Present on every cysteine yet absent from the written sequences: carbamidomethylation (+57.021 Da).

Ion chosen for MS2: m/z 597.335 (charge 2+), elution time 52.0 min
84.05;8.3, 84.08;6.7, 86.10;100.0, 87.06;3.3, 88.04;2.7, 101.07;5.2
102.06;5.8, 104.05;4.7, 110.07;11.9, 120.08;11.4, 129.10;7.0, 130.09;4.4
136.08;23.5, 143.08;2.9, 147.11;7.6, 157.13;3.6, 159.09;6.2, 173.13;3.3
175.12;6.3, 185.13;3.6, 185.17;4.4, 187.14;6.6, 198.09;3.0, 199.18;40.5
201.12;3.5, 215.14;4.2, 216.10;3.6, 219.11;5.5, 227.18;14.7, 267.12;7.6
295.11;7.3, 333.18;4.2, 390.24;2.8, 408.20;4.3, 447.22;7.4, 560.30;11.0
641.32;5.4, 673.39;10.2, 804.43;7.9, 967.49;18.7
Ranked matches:
1. LIYMILNGEK (confidence 0.99)
Mods: none; Calculated monoisotopic mass: 1192.6526 Da; Matched intensity: 77%; Neutral mass: 1192.655 Da
Annotation:
ion	m/z
immonium E-H2O	84.05
immonium K-NH3	84.08
immonium L/I	86.10
immonium N	87.06
immonium E	102.06
immonium M	104.05
y1-H2O	129.10
y1-NH3	130.09
immonium Y	136.08
y1	147.11
a2	199.18
b2	227.18
int(YM-CO)	267.12
int(YM)	295.11
y3	333.18
b3	390.24
int(IYM)	408.20
y4	447.22
y5	560.30
y6	673.39
y7	804.43
y8	967.49

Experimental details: The runs appear to be proteomic (1 µg total) injections of what may be sand samples, possibly extracted with acetic acid. They fall into two groups (e1 and e2) with three runs each. The peptides result from digestion with trypsin. The method of fragmentation was HCD.